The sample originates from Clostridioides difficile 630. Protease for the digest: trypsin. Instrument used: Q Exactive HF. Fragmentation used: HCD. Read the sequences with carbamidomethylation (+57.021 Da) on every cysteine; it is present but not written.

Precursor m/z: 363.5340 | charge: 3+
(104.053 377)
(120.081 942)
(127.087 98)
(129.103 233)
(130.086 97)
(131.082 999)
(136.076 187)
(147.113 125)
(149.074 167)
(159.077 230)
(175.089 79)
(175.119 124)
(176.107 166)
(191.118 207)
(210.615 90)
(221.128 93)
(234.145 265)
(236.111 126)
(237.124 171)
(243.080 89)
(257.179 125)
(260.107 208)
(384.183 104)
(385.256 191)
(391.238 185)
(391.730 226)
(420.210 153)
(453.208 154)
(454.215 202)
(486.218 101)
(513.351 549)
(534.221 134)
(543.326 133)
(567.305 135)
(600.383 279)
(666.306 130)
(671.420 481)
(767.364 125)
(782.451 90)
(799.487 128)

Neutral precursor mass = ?
1087.580 Da, the result of (m/z minus 1.00728) times 3.

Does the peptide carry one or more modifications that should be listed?
The answer is no.

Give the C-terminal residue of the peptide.
Lysine, written K.

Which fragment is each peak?
ion	m/z
y1 +K	147.113
y4 +PIR	513.351
y4²⁺	257.179
y5 +S	600.383
y6 +A	671.420
b2 +SA	159.077
y1-H2O	129.103
y1-NH3	130.086
y7-NH3	782.451
y7-H2O²⁺	391.238
y7-NH3²⁺	391.730
a2	131.082
internal MQ	260.107
Imm-M	104.053

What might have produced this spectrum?
1. SAMQASPIRK (confidence 0.99)

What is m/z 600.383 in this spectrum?
m/z 600.383, ion y5, the last 5 residues (SPIRK), charge 1+.

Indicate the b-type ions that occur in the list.
b2.